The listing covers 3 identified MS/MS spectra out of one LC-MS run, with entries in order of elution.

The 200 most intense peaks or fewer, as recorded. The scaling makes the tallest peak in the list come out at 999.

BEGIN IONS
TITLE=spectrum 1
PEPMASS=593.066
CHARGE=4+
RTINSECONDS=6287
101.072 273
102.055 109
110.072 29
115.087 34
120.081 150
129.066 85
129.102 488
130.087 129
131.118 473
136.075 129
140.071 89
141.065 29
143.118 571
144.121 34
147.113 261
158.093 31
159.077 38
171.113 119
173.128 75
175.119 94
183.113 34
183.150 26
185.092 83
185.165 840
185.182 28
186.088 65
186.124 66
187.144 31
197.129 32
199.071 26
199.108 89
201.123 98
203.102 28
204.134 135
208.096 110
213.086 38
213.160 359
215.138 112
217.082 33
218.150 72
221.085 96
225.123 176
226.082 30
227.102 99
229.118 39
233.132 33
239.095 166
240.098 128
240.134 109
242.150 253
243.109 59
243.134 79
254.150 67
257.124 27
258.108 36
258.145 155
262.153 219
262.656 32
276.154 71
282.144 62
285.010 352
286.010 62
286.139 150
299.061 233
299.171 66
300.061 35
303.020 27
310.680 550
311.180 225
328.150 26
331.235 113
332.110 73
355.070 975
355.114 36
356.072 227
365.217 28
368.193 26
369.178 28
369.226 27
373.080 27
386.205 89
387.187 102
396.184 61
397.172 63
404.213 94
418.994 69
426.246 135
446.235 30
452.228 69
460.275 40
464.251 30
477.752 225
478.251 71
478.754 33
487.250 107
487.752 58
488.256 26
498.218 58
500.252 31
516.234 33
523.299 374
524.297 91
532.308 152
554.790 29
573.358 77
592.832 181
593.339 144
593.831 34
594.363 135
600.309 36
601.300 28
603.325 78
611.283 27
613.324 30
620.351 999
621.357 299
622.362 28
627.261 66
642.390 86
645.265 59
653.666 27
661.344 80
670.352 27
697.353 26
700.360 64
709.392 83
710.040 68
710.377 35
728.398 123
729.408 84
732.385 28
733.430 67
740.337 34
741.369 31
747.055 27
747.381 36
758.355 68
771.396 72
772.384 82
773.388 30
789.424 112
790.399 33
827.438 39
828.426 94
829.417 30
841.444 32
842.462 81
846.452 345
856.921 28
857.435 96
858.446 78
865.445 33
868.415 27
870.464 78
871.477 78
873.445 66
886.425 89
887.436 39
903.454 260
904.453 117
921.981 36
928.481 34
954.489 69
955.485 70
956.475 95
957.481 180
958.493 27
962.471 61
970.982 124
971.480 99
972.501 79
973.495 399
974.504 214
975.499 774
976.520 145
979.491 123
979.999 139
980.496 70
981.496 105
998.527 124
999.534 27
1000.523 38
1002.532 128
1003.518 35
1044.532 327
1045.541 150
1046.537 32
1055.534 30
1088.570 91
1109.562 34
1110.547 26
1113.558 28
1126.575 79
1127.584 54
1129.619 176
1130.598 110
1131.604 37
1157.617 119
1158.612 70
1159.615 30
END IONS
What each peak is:
129.102 → y(1)-H2O
846.452 → b(15)-NH3^2
101.072 → Q immonium
147.113 → y(1)
903.454 → y(7)
242.150 → b(2)
225.123 → b(2)-NH3
258.145 → y(2)-H2O
532.308 → y(4)
979.999 → y(16)^2 iso1
130.087 → y(1)-NH3
1002.532 → y(8)
970.982 → y(16)-NH3^2
979.491 → y(16)^2
904.453 → y(7) iso1
789.424 → y(6)
1130.598 → y(9)
102.055 → E immonium
387.187 → y(3)-NH3
971.480 → y(16)-NH3^2 iso1
404.213 → y(3)
886.425 → y(7)-NH3
386.205 → y(3)-H2O
772.384 → y(6)-NH3
661.344 → y(5)
771.396 → y(6)-H2O
276.154 → y(2)
980.496 → y(16)^2 iso2
452.228 → y(7)^2
710.040 → y(18)^3
299.171 → b(3)
282.144 → b(3)-NH3
887.436 → y(7)-NH3 iso1
1131.604 → y(9) iso1
921.981 → y(15)^2
710.377 → y(18)^3 iso1
865.445 → y(14)^2
773.388 → y(6)-NH3 iso1
1055.534 → y(18)-H2O^2
856.921 → y(14)-NH3^2
1113.558 → y(9)-NH3
670.352 → y(11)-H2O^2
Rank 1: LQGIDLDRTVQQVNQEKQEK [0.99]
Mods: none; Theoretical neutral mass: 2368.2347 Da; Species: Homo sapiens; Order not shown by the fragments: L1-Q2, D7-Q11

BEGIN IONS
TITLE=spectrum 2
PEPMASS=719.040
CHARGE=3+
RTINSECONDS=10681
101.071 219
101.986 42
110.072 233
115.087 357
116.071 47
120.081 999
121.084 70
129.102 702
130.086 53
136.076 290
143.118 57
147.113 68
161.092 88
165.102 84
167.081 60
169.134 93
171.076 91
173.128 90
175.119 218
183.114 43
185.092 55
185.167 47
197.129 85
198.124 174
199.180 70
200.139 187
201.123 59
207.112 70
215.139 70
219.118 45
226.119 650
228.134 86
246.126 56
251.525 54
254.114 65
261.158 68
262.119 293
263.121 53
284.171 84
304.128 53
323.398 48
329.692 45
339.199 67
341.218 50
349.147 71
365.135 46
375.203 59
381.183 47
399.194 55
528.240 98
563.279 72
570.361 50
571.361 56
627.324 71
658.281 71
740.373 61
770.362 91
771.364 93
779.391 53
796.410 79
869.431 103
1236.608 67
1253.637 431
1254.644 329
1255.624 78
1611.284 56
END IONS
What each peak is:
120.081 → F immonium
129.102 → y(1)-H2O
1253.637 → y(11)
1254.644 → y(11) iso1
110.072 → H immonium
101.071 → Q immonium
869.431 → y(7)
528.240 → y(4)
771.364 → y(6) iso1
171.076 → b(2)-H2O
770.362 → y(6)
161.092 → a(2)
284.171 → y(2)
796.410 → y(14)^2
563.279 → b(5)
349.147 → internal SFN
627.324 → y(11)^2
121.084 → F immonium iso1
147.113 → y(1)
339.199 → internal LPQ
1236.608 → y(11)-NH3
375.203 → internal FNL
399.194 → y(3)
130.086 → y(1)-NH3
341.218 → internal NLL
381.183 → y(3)-H2O
Rank 1: TSFNLLPQPSSIVLEEDHK with an M+1 precursor [0.85]
Mods: none; Theoretical neutral mass: 2153.1004 Da; Species: Homo sapiens; Order not shown by the fragments: T1-L5, L6-Q8, P9-I12, L14-E15

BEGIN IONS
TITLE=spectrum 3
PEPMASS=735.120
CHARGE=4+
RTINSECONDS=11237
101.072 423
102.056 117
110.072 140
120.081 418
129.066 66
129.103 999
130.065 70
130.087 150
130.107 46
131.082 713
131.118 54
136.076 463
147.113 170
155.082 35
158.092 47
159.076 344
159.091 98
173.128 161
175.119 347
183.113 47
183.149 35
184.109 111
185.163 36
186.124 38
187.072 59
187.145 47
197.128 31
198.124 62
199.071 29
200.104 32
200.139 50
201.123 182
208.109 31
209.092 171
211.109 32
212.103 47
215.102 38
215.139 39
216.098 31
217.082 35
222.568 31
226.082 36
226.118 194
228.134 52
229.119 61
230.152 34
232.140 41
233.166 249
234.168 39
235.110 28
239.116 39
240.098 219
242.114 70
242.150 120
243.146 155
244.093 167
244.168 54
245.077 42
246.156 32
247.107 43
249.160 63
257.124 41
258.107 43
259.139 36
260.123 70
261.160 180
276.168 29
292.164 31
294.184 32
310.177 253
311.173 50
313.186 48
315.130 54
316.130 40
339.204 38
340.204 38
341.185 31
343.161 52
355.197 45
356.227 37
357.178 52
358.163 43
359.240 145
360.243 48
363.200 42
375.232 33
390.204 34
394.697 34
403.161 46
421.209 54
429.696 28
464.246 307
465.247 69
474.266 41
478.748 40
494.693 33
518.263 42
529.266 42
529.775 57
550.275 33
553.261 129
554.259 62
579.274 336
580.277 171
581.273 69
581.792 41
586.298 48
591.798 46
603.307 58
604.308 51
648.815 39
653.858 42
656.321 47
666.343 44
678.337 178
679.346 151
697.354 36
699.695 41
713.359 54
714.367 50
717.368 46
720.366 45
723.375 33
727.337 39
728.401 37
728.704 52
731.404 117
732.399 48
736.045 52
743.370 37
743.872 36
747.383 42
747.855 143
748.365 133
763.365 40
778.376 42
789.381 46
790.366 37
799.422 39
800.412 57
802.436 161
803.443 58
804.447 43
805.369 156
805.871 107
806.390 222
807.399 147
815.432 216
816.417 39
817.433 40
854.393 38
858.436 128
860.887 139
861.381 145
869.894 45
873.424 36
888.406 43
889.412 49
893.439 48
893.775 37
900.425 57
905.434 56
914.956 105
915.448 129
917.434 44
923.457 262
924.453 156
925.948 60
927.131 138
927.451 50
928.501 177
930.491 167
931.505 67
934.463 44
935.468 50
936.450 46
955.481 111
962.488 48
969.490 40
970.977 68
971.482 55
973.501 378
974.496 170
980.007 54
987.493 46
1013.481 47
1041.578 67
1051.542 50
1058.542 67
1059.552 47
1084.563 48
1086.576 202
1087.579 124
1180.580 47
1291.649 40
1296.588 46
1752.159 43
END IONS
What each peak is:
129.103 → y(1)-H2O
131.082 → a(2)
136.076 → Y immonium
101.072 → Q immonium
973.501 → b(9)
159.076 → b(2)
923.457 → y(7)
310.177 → y(2)
1086.576 → b(10)
147.113 → y(1)
974.496 → b(9) iso1
924.453 → y(7) iso1
805.369 → y(13)^2
130.087 → y(1)-NH3
747.855 → y(12)^2
860.887 → y(14)-NH3^2
553.261 → y(4)
1087.579 → b(10) iso1
102.056 → E immonium
955.481 → b(9)-H2O
805.871 → y(13)^2 iso1
260.123 → b(3)
242.114 → b(3)-H2O
925.948 → y(15)^2
905.434 → y(7)-H2O
421.209 → y(3)-H2O
315.130 → internal QDA
713.359 → b(13)-NH3^2
357.178 → internal LQD
1051.542 → y(8)
1180.580 → y(9)
130.107 → y(1)-H2O iso1
934.463 → b(17)-H2O^2
666.343 → y(5)
917.434 → y(15)-NH3^2
358.163 → internal LED
581.792 → y(9)-H2O^2
211.109 → y(3)-H2O^2
341.185 → b(4)-H2O
292.164 → y(2)-H2O
Rank 1: SATVTRLEDLLQDAQDEKEQLNEYK with an M+1 precursor [0.90]
Mods: none; Theoretical neutral mass: 2935.4411 Da; Species: Homo sapiens; Order not shown by the fragments: S1-A2, V4-D9, L11-Q12, A14-D16, E19-Q20, N22-E23

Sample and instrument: Sampled organism(s): Homo sapiens. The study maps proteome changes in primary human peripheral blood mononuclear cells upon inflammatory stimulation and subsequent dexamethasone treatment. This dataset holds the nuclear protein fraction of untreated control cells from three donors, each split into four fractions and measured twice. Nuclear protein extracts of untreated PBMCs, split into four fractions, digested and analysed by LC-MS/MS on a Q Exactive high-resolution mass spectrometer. Sample conditions: material: peripheral blood mononuclear cells; treatment: untreated control; extract: nuclear proteins; method: Q Exactive LC-MS/MS. Proteolysis was carried out with trypsin. Fragmentation = HCD.